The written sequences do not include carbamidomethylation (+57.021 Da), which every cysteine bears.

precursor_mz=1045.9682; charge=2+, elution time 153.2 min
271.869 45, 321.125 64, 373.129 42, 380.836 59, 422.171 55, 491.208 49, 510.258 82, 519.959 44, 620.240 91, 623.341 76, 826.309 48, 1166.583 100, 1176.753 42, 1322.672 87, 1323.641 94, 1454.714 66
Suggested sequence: (+42.01)-MFTSEMGVVEEWLSEFK (high)
PTMs: acetylation on the N-terminus
Molecular formula: C95H139N19O30S2
Calculated monoisotopic mass: 2089.9377 Da
Precursor mass error: -7.6 ppm
Intensity explained: 58%
Cleavages seen: 7 of 16
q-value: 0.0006
Precursor neutral mass: 2089.922 Da
Order taken from the database: M1-F2, S4-M6, V9-W12, S14-K17
Fragment ions: 321.13: b2, 422.17: b3, 510.26: y4, 620.24: b5-H2O, 623.34: y5, 826.31: b7, 1166.58: y9, 1322.67: y11

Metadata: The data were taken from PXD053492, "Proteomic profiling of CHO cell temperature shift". In terms of species, the sample is from Cricetulus griseus. Sample conditions: strain: CHO-K1 (monoclonal antibody producing); material: cells; medium: SFM-II; treatment: 37 °C (no shift). Peptides were produced with trypsin as the protease. Recorded with HCD fragmentation (instrument: Orbitrap Eclipse).